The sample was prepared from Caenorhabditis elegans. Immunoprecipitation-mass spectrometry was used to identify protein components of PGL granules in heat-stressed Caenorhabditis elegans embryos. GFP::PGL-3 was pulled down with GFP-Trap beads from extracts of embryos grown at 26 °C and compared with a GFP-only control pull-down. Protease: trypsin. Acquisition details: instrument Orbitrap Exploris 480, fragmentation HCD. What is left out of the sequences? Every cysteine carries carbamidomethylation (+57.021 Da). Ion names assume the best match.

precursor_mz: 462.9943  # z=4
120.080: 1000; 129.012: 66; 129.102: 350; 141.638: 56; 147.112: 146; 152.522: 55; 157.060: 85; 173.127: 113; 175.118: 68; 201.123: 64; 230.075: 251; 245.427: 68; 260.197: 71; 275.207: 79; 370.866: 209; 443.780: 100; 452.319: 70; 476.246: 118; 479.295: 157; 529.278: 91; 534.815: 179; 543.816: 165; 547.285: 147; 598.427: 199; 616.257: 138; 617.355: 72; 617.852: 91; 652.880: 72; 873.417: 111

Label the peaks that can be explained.
  147.112 y1
  275.207 y2
  598.427 y5
  443.780 y7(2+)
  479.295 y8(2+)
  543.816 y9(2+)
  617.355 y10(2+)
  652.880 y11(2+)
  230.075 b2
  616.257 b6
  129.102 y1-H2O
  534.815 y9-H2O(2+)
  173.127 int VT-CO
  201.123 int VT
  452.319 int KPLL
  120.080 Imm-F
  617.852 y10(2+) iso1

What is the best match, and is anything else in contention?
DNVTDAFEACKPLLKK
Match probability: 99%